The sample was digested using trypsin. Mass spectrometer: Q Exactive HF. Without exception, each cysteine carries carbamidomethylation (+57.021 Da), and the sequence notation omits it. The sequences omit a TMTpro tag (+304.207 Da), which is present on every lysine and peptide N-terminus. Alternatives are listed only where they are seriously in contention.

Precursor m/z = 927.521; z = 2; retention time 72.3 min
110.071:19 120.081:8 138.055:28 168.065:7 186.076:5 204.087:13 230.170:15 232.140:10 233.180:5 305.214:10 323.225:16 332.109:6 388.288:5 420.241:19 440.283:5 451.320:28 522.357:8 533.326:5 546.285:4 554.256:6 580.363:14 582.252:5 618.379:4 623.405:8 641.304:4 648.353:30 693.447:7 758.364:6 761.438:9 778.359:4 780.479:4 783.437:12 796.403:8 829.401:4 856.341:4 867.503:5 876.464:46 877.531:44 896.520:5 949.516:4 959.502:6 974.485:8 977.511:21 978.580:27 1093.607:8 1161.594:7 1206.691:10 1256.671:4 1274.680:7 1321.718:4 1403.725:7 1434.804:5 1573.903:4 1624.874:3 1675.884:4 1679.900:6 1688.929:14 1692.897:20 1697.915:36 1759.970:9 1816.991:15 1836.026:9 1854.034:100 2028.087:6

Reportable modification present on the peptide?
The answer is no.

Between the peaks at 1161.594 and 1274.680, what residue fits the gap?
They sit 113.086 apart, and that matches leucine or isoleucine (L/I) (residue mass 113.084).

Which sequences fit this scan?
  DLDLDTPSIEK (confidence 0.99)

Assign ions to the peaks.
305.214 is whole tag; 420.241 is b1; 451.320 is y1; 533.326 is b2; 580.363 is y2; 648.353 is b3; 693.447 is y3; 761.438 is b4; 780.479 is y4; 876.464 is b5; 877.531 is y5; 949.516 is a6; 959.502 is b6-H2O; 977.511 is b6; 978.580 is y6; 1093.607 is y7; 1161.594 is b8; 1206.691 is y8; 1256.671 is b9-H2O; 1274.680 is b9; 1321.718 is y9; 1403.725 is b10; 1434.804 is y10; 1854.034 is parent

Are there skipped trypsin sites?
Missed sites: 0.